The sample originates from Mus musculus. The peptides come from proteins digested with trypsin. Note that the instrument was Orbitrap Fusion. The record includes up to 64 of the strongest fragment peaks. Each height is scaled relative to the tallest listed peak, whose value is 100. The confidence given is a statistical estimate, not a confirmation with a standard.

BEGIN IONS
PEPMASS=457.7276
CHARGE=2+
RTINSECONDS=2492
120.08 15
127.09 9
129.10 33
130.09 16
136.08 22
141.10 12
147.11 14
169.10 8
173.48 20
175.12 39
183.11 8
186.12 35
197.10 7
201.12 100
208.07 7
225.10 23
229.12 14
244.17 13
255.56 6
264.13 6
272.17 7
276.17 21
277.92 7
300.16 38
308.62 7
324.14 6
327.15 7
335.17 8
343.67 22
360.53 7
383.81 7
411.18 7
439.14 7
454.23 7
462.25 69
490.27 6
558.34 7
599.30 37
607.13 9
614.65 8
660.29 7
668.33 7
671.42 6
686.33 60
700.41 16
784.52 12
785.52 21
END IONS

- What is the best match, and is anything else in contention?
  DLSHWTR
Est. probability: 0.98

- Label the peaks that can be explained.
  175.12,y1
197.10,internal-SH-CO
201.12,a2
225.10,internal-SH
229.12,b2
276.17,y2
300.16,y4++
324.14,internal-HW
343.67,y5++
411.18,internal-SHW
462.25,y3
599.30,y4
668.33,y5-H2O
686.33,y5

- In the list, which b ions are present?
  b2.